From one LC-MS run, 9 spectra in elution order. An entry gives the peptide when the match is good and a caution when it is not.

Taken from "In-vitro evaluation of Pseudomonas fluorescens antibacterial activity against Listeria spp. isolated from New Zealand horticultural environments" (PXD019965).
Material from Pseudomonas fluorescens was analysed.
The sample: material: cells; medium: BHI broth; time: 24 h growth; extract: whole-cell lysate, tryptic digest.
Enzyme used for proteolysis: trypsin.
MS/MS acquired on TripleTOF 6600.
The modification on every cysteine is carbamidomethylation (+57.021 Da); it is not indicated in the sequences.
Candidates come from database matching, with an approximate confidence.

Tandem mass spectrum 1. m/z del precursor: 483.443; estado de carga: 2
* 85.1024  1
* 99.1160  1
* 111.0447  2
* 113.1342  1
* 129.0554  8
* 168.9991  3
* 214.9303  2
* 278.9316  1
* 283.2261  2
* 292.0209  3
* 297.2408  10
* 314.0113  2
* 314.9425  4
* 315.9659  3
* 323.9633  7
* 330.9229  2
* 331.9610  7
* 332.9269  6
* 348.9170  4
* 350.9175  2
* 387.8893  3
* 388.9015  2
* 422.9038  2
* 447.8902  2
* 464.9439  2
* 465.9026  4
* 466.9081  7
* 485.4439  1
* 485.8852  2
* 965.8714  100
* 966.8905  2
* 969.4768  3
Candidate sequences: unassigned

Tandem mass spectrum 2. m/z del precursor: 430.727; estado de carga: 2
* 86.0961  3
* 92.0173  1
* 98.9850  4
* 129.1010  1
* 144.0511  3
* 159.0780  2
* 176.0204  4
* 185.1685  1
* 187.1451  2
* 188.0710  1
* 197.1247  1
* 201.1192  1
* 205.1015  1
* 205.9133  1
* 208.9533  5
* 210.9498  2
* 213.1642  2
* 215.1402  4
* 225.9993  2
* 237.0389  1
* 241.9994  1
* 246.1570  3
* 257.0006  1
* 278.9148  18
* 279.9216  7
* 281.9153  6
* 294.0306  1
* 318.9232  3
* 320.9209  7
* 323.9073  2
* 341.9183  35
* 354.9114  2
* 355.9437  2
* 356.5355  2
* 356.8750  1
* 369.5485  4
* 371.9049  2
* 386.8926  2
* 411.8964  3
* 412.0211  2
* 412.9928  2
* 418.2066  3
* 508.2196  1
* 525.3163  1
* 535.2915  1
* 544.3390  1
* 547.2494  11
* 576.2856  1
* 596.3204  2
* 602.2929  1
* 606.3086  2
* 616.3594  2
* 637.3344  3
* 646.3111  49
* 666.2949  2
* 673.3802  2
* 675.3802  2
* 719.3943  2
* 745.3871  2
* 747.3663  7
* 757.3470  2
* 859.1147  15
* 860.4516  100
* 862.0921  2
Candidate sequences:
  LTVEGDAR, likely, 70%
What each peak is: 246.1570 = y2, 418.2066 = y4, 547.2494 = y5, 747.3663 = y7, 215.1402 = b2, 187.1451 = a2, 860.4516 = p, 86.0961 = L/I immonium

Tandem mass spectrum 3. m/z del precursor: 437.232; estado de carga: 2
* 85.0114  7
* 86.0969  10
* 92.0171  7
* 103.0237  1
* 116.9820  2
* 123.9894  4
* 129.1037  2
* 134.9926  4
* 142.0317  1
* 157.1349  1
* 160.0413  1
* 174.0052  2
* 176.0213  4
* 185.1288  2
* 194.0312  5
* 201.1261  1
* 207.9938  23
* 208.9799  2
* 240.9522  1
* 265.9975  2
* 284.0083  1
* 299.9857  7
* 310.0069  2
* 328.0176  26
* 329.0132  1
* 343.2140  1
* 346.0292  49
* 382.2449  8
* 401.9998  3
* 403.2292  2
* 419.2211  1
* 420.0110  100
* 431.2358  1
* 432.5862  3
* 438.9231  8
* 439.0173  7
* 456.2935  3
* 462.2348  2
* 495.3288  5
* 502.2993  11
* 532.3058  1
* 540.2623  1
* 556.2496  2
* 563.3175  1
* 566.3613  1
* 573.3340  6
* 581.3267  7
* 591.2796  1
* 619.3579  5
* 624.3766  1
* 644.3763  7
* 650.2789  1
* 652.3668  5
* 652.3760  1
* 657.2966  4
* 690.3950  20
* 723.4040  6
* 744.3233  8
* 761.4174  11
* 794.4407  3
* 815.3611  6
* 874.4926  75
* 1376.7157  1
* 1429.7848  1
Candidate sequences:
  NWAVQQK, toss-up, 45%
What each peak is: 403.2292 = y3, 502.2993 = y4, 573.3340 = y5, 129.1037 = y1-H2O
Probable second peptide in the scan: KGPVIASTDYMK/3 at m/z 437.23, with 382.2449 = b4, 495.3288 = b5, 744.3233 = y6, 815.3611 = y7

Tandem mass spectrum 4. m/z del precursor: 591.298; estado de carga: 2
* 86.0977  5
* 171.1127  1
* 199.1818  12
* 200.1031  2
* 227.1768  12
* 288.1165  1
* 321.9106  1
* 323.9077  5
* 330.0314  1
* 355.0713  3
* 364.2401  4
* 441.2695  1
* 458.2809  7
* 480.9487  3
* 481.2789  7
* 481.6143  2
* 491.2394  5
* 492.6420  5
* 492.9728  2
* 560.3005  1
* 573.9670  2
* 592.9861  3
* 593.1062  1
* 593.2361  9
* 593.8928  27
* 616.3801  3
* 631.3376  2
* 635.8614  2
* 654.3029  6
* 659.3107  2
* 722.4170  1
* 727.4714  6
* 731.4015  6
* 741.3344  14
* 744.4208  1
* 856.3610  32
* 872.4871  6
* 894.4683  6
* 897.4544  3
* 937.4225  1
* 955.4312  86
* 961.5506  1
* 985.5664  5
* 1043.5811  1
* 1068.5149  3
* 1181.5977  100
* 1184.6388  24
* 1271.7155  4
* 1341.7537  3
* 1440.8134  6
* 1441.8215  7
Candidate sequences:
  IIVDSYGGMAR, very likely, 90%
Modifications: none; Formula: C51H84N14O16S; Residues whose order the peaks leave open: G7-R11
What each peak is: 491.2394 = y5, 654.3029 = y6, 741.3344 = y7, 856.3610 = y8, 955.4312 = y9, 1068.5149 = y10, 227.1768 = b2, 441.2695 = b4, 937.4225 = y9-H2O, 199.1818 = a2, 1181.5977 = p, 86.0977 = L/I immonium

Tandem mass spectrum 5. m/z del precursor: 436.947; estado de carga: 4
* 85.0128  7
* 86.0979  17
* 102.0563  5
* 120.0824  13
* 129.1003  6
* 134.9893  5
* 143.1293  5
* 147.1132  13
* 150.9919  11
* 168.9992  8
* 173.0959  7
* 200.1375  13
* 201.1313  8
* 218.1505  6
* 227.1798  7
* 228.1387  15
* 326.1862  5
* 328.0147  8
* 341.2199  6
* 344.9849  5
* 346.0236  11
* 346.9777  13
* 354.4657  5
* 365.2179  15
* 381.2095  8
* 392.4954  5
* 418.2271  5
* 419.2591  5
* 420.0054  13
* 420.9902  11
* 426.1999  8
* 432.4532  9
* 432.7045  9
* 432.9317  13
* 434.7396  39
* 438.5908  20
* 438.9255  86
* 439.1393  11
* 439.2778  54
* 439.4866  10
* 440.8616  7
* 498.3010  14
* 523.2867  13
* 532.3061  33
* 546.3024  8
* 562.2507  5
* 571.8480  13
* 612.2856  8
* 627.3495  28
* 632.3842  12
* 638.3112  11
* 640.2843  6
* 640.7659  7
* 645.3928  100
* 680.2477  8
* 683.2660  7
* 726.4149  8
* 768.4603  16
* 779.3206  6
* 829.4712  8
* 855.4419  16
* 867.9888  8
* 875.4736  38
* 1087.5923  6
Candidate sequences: unknown

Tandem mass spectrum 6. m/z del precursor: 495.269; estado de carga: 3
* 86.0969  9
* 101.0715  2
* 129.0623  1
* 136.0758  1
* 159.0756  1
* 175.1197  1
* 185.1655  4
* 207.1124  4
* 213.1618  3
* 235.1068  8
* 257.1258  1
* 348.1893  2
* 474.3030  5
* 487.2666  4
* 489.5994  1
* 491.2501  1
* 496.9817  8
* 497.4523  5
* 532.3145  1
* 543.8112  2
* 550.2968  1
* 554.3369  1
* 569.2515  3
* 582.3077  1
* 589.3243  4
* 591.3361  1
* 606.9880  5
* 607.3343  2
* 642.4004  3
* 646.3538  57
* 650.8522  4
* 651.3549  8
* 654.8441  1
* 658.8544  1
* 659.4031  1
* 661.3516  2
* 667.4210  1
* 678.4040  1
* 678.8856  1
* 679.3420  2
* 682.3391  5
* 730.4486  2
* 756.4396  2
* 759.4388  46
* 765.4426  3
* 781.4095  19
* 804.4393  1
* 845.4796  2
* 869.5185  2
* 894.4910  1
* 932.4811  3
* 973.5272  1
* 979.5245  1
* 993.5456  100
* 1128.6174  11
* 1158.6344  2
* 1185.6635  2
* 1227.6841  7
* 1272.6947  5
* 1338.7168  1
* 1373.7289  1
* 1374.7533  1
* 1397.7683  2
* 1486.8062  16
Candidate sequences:
  GAQVVCINPLKER, toss-up, 40%
What each peak is: 175.1197 = y1, 642.4004 = y5, 756.4396 = y6, 869.5185 = y7, 1128.6174 = y9, 1227.6841 = y10, 257.1258 = b3, 1338.7168 = y11-NH3, 582.3077 = b11-NH3++, 646.3538 = b12-H2O++, 101.0715 = a2, 489.5994 = p-NH3+++, 86.0969 = L/I immonium

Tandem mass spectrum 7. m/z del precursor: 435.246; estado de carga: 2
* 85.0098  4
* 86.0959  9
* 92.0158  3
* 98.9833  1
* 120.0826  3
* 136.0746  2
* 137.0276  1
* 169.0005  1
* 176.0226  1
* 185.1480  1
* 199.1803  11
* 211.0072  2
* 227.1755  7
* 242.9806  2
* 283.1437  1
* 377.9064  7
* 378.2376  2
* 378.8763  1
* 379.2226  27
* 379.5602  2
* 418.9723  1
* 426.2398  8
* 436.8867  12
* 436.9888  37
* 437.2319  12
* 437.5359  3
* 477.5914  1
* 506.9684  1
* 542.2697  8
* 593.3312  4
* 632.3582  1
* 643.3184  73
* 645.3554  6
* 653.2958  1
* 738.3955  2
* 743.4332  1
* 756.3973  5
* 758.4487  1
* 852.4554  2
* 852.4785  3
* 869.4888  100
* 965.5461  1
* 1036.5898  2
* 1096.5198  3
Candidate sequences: no peptide assigned

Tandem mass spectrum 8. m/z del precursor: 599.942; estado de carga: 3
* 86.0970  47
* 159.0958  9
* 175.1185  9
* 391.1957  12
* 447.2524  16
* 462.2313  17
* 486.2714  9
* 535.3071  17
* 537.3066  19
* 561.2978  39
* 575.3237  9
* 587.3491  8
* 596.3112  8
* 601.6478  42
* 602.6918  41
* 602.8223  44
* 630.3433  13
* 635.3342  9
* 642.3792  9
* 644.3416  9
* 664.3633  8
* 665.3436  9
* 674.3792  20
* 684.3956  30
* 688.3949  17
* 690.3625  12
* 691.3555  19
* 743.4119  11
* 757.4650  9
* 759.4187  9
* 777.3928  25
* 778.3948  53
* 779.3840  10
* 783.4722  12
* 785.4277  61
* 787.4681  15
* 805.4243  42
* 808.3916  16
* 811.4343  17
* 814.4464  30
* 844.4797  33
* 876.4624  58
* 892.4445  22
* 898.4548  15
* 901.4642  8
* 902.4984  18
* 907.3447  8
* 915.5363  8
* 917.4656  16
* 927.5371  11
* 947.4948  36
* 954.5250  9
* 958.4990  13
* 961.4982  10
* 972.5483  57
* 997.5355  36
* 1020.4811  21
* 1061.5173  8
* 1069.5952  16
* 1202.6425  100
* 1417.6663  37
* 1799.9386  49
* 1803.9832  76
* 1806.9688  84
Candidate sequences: no peptide assigned

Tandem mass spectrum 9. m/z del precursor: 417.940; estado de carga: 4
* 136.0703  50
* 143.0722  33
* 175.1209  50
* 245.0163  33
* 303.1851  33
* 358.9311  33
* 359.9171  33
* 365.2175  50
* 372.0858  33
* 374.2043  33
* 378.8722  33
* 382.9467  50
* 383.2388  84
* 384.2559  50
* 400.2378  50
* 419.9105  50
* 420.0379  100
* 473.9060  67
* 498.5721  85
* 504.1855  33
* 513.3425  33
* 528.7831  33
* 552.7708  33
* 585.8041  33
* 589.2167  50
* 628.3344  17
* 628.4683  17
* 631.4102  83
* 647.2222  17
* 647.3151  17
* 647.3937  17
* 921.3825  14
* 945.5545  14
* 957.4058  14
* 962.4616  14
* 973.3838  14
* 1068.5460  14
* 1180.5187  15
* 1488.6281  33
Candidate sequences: not identified